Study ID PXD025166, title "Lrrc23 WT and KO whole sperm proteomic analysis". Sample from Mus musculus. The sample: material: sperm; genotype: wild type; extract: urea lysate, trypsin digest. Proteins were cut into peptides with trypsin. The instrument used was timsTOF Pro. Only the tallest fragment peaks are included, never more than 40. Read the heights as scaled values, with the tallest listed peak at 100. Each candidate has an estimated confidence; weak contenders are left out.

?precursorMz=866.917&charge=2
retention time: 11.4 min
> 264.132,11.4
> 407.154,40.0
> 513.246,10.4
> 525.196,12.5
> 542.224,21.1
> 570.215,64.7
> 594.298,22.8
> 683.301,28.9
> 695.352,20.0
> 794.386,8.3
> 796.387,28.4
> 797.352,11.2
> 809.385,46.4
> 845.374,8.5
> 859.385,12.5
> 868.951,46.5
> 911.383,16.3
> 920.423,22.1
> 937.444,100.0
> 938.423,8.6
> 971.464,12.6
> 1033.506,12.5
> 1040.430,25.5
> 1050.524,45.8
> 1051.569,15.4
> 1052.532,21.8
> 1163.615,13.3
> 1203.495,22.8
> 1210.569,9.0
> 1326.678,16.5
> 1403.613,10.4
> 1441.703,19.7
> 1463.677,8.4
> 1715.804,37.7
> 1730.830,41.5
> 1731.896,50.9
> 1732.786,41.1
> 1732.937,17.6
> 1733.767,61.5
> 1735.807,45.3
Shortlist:
1. [Carbamidomethyl]-AYDYLIQNTSFANR (moderate)
Matched peaks:
> 264.132,11.4 a2
> 407.154,40.0 b3
> 513.246,10.4 ?
> 525.196,12.5 ?
> 542.224,21.1 a4
> 570.215,64.7 b4
> 594.298,22.8 y5
> 683.301,28.9 b5
> 695.352,20.0 y6
> 794.386,8.3 ?
> 796.387,28.4 b6
> 797.352,11.2 ?
> 809.385,46.4 y7
> 845.374,8.5 ?
> 859.385,12.5 ?
> 868.951,46.5 ?
> 911.383,16.3 ?
> 920.423,22.1 y8-NH3
> 937.444,100.0 y8
> 938.423,8.6 ?
> 971.464,12.6 ?
> 1033.506,12.5 y9-NH3
> 1040.430,25.5 ?
> 1050.524,45.8 y9
> 1051.569,15.4 ?
> 1052.532,21.8 ?
> 1163.615,13.3 y10
> 1203.495,22.8 ?
> 1210.569,9.0 ?
> 1326.678,16.5 y11
> 1403.613,10.4 ?
> 1441.703,19.7 y12
> 1463.677,8.4 ?
> 1715.804,37.7 ?
> 1730.830,41.5 ?
> 1731.896,50.9 ?
> 1732.786,41.1 ?
> 1732.937,17.6 ?
> 1733.767,61.5 ?
> 1735.807,45.3 ?